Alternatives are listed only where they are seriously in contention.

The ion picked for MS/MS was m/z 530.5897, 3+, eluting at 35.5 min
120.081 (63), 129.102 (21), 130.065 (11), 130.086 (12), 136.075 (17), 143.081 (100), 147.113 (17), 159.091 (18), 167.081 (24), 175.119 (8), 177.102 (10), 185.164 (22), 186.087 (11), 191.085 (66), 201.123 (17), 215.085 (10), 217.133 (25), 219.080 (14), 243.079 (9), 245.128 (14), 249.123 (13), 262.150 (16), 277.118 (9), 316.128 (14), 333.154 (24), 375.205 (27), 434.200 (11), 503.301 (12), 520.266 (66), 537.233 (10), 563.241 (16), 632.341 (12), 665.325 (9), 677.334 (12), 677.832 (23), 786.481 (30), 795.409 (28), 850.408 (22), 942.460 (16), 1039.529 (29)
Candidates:
#1 SMQGFPFYEKPMK, confident
Formula: C74H108N16O19S2; Error: +3.4 ppm; Bond coverage: 7 of 12; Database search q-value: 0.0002; Protein: RRM domain-containing protein (NEZAVI_LOCUS2358, A0A9P0E423); Position in protein: 68-80; Organism: Nezara viridula; Precursor neutral mass: 1588.747 Da; Order taken from the database: S1-M2, Q3-F5, P6-F7, P11-M12
Marked peaks:
ion	m/z
imm(F)	120.081
y1-H2O	129.102
y1-NH3	130.086
imm(Y)	136.075
y1	147.113
internal-QG	186.087
a2	191.085
internal-FP-CO	217.133
b2	219.080
internal-FP	245.128
internal-QGF	333.154
y3	375.205
y4	503.301
y8²⁺	520.266
internal-PFYE	537.233
y5	632.341
internal-PFYEK	665.325
y11-H2O²⁺	677.334
y11-NH3²⁺	677.832
y6	795.409
y8	1039.529

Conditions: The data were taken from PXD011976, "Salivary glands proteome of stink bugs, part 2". The sample was obtained from Nezara viridula. The proteins underwent trypsin digestion. Note that the instrument was Q Exactive Plus.